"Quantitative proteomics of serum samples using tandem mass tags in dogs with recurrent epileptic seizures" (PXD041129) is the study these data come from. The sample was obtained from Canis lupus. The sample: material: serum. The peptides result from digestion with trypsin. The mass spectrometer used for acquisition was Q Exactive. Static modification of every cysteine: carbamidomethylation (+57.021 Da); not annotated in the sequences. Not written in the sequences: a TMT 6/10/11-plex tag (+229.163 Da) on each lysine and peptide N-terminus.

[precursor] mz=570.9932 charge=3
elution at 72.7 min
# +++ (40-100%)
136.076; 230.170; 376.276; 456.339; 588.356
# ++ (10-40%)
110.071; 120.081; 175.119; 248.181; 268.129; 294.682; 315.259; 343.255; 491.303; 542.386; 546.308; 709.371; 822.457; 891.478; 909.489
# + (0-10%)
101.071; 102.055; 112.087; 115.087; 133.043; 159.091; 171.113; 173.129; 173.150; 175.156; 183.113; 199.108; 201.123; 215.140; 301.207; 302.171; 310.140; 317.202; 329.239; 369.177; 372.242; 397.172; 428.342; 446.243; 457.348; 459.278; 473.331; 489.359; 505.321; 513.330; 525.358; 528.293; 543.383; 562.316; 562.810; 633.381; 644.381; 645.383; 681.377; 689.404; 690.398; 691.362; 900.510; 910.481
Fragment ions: 136.076 (Y immonium); 230.170 (cleaved tag); 294.682 (y3(2+)); 301.207 (b1); 302.171 (internal-SLT); 372.242 (b2); 376.276 (y1); 459.278 (b3); 491.303 (y2); 528.293 (b4-H2O); 546.308 (b4); 588.356 (y3); 681.377 (a5); 689.404 (y4); 691.362 (b5-H2O); 709.371 (b5); 822.457 (b6); 891.478 (b7-H2O); 909.489 (b7)
Sequences that fit:
#1 AASSYLSLTPDK - 99%
Modified residues: only the fixed ones; Elemental formula: C71[13C]8H129N15[15N]2O24; Precursor error: -1.6 ppm; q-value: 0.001; Observed mass: 1709.958 Da